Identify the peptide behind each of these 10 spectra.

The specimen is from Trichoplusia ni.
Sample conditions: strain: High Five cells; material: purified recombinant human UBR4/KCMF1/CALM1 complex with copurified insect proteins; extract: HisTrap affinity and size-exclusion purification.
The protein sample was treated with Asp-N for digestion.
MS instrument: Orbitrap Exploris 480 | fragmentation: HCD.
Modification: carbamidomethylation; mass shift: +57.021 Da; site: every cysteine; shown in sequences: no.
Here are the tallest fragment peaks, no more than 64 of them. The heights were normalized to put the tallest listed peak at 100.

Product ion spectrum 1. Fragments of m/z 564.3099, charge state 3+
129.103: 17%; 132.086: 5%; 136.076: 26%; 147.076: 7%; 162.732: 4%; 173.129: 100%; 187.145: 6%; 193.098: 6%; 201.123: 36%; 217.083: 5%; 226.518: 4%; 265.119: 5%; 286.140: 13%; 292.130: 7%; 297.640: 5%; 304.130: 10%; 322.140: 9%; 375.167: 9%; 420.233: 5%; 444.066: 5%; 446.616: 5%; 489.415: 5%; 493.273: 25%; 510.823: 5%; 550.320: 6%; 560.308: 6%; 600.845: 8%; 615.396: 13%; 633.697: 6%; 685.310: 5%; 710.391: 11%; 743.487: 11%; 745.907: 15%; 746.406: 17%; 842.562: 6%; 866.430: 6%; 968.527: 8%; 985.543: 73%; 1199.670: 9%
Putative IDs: {"SLAGYTLPLQRKDTQ": 0.90}
Backbone bonds with an ion: 6 of 14
Fragment ions:
m/z 136.076: Y immonium
m/z 147.076: y1
m/z 173.129: a2
m/z 201.123: b2
m/z 217.083: int. DT
m/z 265.119: int. YT
m/z 292.130: int. AGY
m/z 304.130: int. GYT-H2O
m/z 322.140: int. GYT
m/z 493.273: y8^2
m/z 600.845: b11^2
m/z 710.391: y12^2
m/z 745.907: y13^2
m/z 746.406: y13^2 isotope
m/z 968.527: y8-NH3
m/z 985.543: y8
m/z 1199.670: y10

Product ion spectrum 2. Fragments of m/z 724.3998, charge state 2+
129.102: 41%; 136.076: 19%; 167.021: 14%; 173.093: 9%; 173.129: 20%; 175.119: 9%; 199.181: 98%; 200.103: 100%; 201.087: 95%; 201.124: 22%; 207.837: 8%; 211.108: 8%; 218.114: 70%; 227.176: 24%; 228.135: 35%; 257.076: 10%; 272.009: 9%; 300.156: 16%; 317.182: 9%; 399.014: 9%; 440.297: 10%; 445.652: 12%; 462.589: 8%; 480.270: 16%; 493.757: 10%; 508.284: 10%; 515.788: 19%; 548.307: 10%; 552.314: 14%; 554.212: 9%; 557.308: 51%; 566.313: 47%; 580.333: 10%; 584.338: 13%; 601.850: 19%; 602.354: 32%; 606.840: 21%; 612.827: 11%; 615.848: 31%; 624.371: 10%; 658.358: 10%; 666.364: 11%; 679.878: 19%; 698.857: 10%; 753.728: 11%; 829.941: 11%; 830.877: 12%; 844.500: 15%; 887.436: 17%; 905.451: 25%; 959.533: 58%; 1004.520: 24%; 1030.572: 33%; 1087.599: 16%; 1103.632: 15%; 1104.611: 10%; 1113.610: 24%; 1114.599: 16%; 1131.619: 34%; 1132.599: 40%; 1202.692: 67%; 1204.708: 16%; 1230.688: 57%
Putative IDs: {"LIGRKFEDATVQA": 0.99}
Backbone bonds with an ion: 8 of 12
Fragment ions:
m/z 173.093: int. AT
m/z 173.129: int. TV-CO
m/z 199.181: a2
m/z 200.103: y2-H2O
m/z 201.087: y2-NH3
m/z 201.124: int. TV
m/z 218.114: y2
m/z 227.176: b2
m/z 228.135: int. VQ
m/z 300.156: y3-NH3
m/z 317.182: y3
m/z 440.297: b4
m/z 480.270: b8^2
m/z 515.788: b9^2
m/z 557.308: b10-H2O^2
m/z 566.313: b10^2
m/z 606.840: b11-H2O^2
m/z 615.848: b11^2
m/z 679.878: b12^2
m/z 844.500: b7
m/z 959.533: b8
m/z 1030.572: b9
m/z 1113.610: b10-H2O
m/z 1114.599: b10-NH3
m/z 1131.619: b10
m/z 1202.692: a11
m/z 1230.688: b11

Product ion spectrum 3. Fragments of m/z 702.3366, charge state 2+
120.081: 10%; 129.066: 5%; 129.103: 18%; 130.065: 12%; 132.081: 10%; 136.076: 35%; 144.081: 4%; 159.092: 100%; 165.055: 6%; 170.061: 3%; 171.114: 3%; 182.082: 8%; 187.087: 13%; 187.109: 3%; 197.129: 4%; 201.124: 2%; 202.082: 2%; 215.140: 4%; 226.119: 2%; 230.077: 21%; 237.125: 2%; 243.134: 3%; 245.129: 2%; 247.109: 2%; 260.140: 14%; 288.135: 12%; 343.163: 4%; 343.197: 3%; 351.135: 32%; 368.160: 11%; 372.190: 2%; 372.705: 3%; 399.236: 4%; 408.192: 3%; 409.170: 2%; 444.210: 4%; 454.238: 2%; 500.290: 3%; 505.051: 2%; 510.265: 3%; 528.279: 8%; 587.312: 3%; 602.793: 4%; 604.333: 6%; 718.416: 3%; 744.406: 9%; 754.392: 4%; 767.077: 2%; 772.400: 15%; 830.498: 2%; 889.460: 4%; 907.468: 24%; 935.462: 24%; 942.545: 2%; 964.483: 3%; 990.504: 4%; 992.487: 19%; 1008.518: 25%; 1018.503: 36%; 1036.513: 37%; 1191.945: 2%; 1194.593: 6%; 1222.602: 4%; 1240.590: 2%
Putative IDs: {"ELREPFYTWY": 0.99}
Backbone bonds with an ion: 7 of 9
Fragment ions:
m/z 120.081: F immonium
m/z 136.076: Y immonium
m/z 159.092: W immonium
m/z 182.082: y1
m/z 215.140: a2
m/z 243.134: b2
m/z 245.129: int. PF
m/z 260.140: int. TW-CO
m/z 288.135: int. TW
m/z 368.160: y2
m/z 399.236: b3
m/z 408.192: int. PFY
m/z 510.265: b4-H2O
m/z 528.279: b4
m/z 602.793: b9-H2O^2
m/z 744.406: a6
m/z 754.392: b6-H2O
m/z 772.400: b6
m/z 907.468: a7
m/z 935.462: b7
m/z 1008.518: a8
m/z 1018.503: b8-H2O
m/z 1036.513: b8
m/z 1194.593: a9
m/z 1222.602: b9

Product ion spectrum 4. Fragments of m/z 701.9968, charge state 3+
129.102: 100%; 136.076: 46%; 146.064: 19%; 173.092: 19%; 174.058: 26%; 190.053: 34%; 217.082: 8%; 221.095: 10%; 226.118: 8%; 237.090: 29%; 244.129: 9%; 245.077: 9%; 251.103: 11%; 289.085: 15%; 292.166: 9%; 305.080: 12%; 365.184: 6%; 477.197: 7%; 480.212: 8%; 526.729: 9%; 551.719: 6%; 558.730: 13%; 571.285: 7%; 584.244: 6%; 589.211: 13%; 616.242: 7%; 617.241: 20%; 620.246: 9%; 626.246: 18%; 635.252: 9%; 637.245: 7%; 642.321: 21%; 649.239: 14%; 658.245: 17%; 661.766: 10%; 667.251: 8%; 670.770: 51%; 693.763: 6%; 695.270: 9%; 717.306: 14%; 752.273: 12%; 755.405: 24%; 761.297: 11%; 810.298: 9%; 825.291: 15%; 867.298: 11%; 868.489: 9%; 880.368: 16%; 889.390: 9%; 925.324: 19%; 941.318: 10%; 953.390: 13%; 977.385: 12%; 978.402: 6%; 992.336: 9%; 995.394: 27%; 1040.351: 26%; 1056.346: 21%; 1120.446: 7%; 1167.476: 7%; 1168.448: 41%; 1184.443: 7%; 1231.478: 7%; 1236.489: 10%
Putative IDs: {"DESKTTSNDEEILAESHAK": 0.90}
Backbone bonds with an ion: 6 of 18
Fragment ions:
m/z 129.102: y1-H2O
m/z 217.082: a2
m/z 245.077: b2
m/z 571.285: y5
m/z 642.321: y6
m/z 755.405: y7
m/z 868.489: y8
m/z 978.402: b9
m/z 1236.489: b11

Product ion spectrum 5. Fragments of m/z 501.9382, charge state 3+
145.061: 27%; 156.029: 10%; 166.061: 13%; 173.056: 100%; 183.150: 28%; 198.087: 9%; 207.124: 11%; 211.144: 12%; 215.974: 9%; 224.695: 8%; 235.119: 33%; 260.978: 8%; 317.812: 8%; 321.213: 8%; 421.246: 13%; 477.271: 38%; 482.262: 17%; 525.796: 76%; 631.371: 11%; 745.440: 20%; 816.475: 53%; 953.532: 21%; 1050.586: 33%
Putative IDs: {"DGAPLPHASLRALW": 0.90}
Backbone bonds with an ion: 5 of 13
Fragment ions:
m/z 145.061: a2
m/z 173.056: b2
m/z 183.150: int. PL-CO
m/z 207.124: int. PH-CO
m/z 211.144: int. PL
m/z 235.119: int. PH
m/z 477.271: y8^2
m/z 525.796: y9^2
m/z 745.440: y6
m/z 816.475: y7
m/z 953.532: y8
m/z 1050.586: y9

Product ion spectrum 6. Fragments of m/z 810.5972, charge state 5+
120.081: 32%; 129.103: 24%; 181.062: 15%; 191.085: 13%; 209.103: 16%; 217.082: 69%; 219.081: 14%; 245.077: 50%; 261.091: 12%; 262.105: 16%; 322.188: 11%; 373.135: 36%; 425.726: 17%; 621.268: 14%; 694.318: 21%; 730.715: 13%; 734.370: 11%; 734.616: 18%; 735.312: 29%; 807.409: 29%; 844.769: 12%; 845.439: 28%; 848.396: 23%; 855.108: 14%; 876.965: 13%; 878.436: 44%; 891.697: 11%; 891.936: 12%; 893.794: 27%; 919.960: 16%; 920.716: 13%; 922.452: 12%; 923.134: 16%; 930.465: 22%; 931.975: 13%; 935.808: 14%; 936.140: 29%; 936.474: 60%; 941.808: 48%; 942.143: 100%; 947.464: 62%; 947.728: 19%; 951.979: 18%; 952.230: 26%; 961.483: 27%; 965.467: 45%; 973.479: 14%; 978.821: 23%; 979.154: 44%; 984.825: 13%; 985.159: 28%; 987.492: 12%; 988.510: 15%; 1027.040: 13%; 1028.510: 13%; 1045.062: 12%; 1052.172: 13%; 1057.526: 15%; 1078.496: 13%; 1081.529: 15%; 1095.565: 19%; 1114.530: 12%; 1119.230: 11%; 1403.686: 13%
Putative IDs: {"DEQIAHLASMEGSFNDLHSKYEKSKQILLNCKANE picked at isotope +1": 0.95}
Backbone bonds with an ion: 17 of 34
Fragment ions:
m/z 120.081: F immonium
m/z 191.085: int. SM-CO
m/z 209.103: int. AH
m/z 217.082: a2
m/z 219.081: int. SM
m/z 245.077: b2
m/z 261.091: int. ME
m/z 262.105: y2
m/z 322.188: int. IAH
m/z 373.135: b3
m/z 621.268: y5
m/z 694.318: b6
m/z 730.715: y18^3
m/z 735.312: y6
m/z 807.409: b7
m/z 844.769: y21^3
m/z 848.396: y7
m/z 878.436: b8
m/z 893.794: y22^3
m/z 941.808: y24^3
m/z 942.143: y24^3 isotope
m/z 947.464: b9-H2O
m/z 961.483: y8
m/z 965.467: b9
m/z 984.825: y25^3
m/z 985.159: y25^3 isotope
m/z 1027.040: y17^2
m/z 1028.510: y26^3
m/z 1057.526: y27^3
m/z 1078.496: b10-H2O
m/z 1095.565: y18^2
m/z 1403.686: y24-NH3^2

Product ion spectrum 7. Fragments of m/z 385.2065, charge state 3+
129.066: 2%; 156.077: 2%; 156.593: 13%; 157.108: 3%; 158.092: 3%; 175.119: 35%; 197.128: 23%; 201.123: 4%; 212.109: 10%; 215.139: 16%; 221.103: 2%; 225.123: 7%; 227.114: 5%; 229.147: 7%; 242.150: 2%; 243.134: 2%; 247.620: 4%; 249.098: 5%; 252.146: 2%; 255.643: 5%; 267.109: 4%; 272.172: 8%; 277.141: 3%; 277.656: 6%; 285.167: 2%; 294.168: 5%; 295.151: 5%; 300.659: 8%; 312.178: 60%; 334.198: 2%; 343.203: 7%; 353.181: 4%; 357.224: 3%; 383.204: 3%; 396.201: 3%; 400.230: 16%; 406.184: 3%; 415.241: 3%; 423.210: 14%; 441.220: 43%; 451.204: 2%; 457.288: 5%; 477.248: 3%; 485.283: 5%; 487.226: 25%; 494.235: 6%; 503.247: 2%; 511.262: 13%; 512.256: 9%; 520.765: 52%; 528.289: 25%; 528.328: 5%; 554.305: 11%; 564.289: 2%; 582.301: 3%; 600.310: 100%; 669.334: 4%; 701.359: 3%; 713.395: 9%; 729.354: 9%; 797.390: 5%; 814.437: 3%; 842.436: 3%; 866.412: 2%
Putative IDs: {"LSRGADIEHR": 0.99}
Backbone bonds with an ion: 8 of 9
Fragment ions:
m/z 129.066: int. GA
m/z 156.593: y2^2
m/z 157.108: y1-H2O
m/z 158.092: y1-NH3
m/z 175.119: y1
m/z 201.123: b2
m/z 212.109: y3-H2O^2
m/z 215.139: int. IE-CO
m/z 225.123: int. IE-H2O
m/z 243.134: int. IE
m/z 249.098: int. EH-H2O
m/z 267.109: int. EH
m/z 277.656: y4^2
m/z 285.167: int. RGA
m/z 294.168: y2-H2O
m/z 295.151: y2-NH3
m/z 300.659: b6^2
m/z 312.178: y2
m/z 357.224: b3
m/z 423.210: y3-H2O
m/z 441.220: y3
m/z 457.288: a5
m/z 477.248: y8^2
m/z 485.283: b5
m/z 512.256: y9-NH3^2
m/z 520.765: y9^2
m/z 554.305: y4
m/z 582.301: b6-H2O
m/z 600.310: b6
m/z 669.334: y5
m/z 713.395: b7
m/z 797.390: y7
m/z 814.437: a8
m/z 842.436: b8

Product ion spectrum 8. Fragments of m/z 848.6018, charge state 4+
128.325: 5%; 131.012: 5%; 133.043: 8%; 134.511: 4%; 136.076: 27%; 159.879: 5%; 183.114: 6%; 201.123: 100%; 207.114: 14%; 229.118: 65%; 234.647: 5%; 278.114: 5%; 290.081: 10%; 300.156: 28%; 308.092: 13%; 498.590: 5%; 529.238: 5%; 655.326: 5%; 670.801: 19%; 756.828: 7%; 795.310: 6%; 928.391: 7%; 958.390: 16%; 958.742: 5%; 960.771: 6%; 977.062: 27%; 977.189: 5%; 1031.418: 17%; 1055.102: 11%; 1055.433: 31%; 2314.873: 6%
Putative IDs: {"DLAYGGCSRFWYGGCEGN[+0.9840]GNRFATKEECE": 0.85}
Backbone bonds with an ion: 8 of 28
Fragment ions:
m/z 133.043: C(cam) immonium
m/z 136.076: Y immonium
m/z 201.123: a2
m/z 229.118: b2
m/z 278.114: int. YGG
m/z 290.081: y2-H2O
m/z 300.156: b3
m/z 308.092: y2
m/z 670.801: y11^2
m/z 756.828: y13^2
m/z 795.310: y6
m/z 958.390: y17^2
m/z 977.062: y25^3
m/z 1031.418: y26^3
m/z 1055.102: y27^3
m/z 1055.433: y27^3 isotope

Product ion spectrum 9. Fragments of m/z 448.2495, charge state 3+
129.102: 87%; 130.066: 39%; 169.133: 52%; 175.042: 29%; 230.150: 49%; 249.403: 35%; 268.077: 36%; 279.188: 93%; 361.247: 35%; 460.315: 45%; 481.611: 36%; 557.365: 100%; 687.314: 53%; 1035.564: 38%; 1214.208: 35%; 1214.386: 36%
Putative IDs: {"DQKEWVPVTKL": 0.90}
Backbone bonds with an ion: 4 of 10
Fragment ions:
m/z 230.150: int. TK
m/z 279.188: y5^2
m/z 361.247: y3
m/z 460.315: y4
m/z 557.365: y5
m/z 687.314: b5

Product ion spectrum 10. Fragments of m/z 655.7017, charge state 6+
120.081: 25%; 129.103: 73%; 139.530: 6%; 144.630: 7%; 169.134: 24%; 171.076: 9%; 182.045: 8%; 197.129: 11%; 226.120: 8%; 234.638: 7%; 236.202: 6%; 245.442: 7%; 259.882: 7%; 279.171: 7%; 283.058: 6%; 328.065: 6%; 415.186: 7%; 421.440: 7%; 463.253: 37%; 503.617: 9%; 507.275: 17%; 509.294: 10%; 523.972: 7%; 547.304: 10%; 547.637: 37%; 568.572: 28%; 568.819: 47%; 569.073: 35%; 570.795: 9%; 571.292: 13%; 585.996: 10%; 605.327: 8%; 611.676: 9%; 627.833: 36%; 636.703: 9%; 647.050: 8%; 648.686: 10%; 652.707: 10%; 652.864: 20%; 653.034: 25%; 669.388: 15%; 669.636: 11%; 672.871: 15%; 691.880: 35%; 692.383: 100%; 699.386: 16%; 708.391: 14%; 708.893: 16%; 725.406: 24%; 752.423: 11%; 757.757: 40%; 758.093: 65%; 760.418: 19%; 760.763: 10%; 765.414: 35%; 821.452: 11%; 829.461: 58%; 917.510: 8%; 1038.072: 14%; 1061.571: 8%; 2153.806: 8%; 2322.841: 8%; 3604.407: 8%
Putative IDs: {"DKADRVYRQLVANKPVLESLLHKISEHRLEGRTG picked at isotope +1": 0.90}
Backbone bonds with an ion: 12 of 33
Fragment ions:
m/z 169.134: int. PV-CO
m/z 197.129: int. PV
m/z 226.120: b2-H2O
m/z 463.253: y8^2
m/z 507.275: y13^3
m/z 571.292: y10^2
m/z 611.676: y16^3
m/z 627.833: y11^2
m/z 672.871: b11^2
m/z 691.880: y12^2
m/z 692.383: y18^3
m/z 699.386: b18^3
m/z 708.391: b12^2
m/z 708.893: b12^2 isotope
m/z 725.406: y19^3
m/z 757.757: y20^3
m/z 758.093: y20^3 isotope
m/z 765.414: b13^2
m/z 829.461: b14^2
m/z 1038.072: y18^2